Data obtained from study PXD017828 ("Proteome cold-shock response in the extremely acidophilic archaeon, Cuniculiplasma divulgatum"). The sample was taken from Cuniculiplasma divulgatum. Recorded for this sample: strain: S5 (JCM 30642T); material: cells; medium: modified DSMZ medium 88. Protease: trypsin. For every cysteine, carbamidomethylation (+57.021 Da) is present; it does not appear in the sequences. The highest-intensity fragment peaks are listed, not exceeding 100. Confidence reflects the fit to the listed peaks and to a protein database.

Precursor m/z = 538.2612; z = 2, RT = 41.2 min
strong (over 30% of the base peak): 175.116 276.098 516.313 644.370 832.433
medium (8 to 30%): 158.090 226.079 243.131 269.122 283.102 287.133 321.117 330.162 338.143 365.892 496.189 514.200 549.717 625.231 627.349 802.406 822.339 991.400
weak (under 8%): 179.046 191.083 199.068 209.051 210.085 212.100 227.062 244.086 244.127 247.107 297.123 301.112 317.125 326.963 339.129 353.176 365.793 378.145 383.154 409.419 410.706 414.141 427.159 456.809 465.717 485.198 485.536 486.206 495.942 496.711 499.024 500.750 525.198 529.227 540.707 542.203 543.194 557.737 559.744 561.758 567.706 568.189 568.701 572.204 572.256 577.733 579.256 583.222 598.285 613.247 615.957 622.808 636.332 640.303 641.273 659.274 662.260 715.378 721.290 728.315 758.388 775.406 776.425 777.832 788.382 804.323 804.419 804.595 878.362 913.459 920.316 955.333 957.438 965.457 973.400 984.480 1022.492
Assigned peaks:
- y1 +R, 175.116
- y4 +VIE, 516.313
- y5 +Q, 644.370
- y6 +M, 775.406
- y7 +G, 832.433
- b3 +ENG, 301.112
- b6 +MQV, 659.274
- y1-NH3, 158.090
- y2-NH3, 287.133
- y5-NH3, 627.349
- y6-NH3, 758.388
- b2-H2O, 226.079
- b2-NH3, 227.062
- b3-H2O, 283.102
- b4-H2O, 414.141
- b5-H2O, 542.203
- b5-NH3, 543.194
- b6-H2O, 641.273
- int. IE, 243.131
- int. GMQ, 317.125
Candidate sequences:
- ENGMQVIER	almost certain, 99%
Modified residues: none
Elemental formula: C43H74N14O16S
Matched intensity: 46%
Cleavages seen: 6 of 8
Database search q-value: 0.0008
Source protein: Branched-chain-amino-acid aminotransferase (ilvE, A0A1R4A9J4)
Position in protein: 227-235
Species: Cuniculiplasma divulgatum
Precursor neutral mass: 1074.508 Da